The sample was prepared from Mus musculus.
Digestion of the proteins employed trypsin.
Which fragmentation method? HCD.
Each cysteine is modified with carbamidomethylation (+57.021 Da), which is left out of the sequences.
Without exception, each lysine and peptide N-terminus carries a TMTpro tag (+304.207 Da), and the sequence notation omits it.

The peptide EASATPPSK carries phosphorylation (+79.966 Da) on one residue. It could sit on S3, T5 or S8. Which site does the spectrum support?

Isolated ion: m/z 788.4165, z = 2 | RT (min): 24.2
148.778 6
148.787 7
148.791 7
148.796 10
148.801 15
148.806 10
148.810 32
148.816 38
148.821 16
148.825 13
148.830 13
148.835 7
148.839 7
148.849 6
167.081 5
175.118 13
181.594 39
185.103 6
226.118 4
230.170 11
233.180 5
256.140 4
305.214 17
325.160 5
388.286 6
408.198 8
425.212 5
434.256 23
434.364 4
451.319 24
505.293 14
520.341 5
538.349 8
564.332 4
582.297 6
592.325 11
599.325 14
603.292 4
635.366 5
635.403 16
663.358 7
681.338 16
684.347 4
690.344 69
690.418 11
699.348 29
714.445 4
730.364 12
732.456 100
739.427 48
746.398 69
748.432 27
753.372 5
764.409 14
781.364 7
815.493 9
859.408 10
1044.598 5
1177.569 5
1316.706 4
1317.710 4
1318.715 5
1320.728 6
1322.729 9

The modified residue is T5: EASAT(ph)PPSK. Putting the modification on T5 matches b3 at 592.325 and b4 at 663.358; putting it on S3 does not. Placement on T5 fits y2 at 538.349, y3 at 635.403 and y4 at 732.456; placement on S8 does not.

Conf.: 99%
Fragment ions:
451.319	y1
538.349	y2
635.403	y3
732.456	y4
434.256	b1
505.293	b2
592.325	b3
663.358	b4
520.341	y2-H2O
714.445	y4-H2O
815.493	y5-H3PO4
1044.598	y8-H3PO4
746.398	b5-H3PO4
564.332	a3
635.366	a4
739.427	p-H3PO4²⁺
305.214	intact tag